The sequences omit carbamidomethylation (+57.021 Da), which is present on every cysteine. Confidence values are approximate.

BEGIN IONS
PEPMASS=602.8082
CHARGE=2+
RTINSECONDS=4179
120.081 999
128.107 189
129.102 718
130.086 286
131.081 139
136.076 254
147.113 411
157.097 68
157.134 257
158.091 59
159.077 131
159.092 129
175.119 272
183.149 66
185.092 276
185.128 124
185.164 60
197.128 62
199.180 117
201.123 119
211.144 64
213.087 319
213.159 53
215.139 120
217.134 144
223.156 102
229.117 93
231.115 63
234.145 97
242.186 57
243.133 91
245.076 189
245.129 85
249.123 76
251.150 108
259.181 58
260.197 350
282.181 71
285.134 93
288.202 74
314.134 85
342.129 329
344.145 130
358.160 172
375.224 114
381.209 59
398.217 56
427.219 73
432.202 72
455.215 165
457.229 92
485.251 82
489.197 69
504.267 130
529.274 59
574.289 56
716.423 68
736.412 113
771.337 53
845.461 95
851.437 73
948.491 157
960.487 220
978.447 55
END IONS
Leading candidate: FPDEIVEDLK
Posterior probability: 0.99
Formula: C55H85N11O19; Backbone bonds with an ion: 8 of 9; Protein match: peptidylprolyl isomerase (TDE_2391, Q73JM6); Residues: 90-99
Fragment ions: y1+ 147.113, y2+ 260.197, y3+ 375.224, y4+ 504.267, y6+ 716.423, y7+ 845.461, y8+ 960.487, y9++ 529.274, b2+ 245.129, b4+ 489.197, y1-H2O+ 129.102, y1-NH3+ 130.086, y2-H2O+ 242.186, a2+ 217.134, int. PDE 342.129, int. VED 344.145, int. DEI 358.160, int. PDEI 455.215, int. DEIV 457.229, imm. F 120.081

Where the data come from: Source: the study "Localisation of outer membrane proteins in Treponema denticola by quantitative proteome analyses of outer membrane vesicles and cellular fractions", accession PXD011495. Sample source (organism): Treponema denticola ATCC 35405. The sample: strain: ATCC 35405. The digestion used trypsin. Instrument: Q Exactive.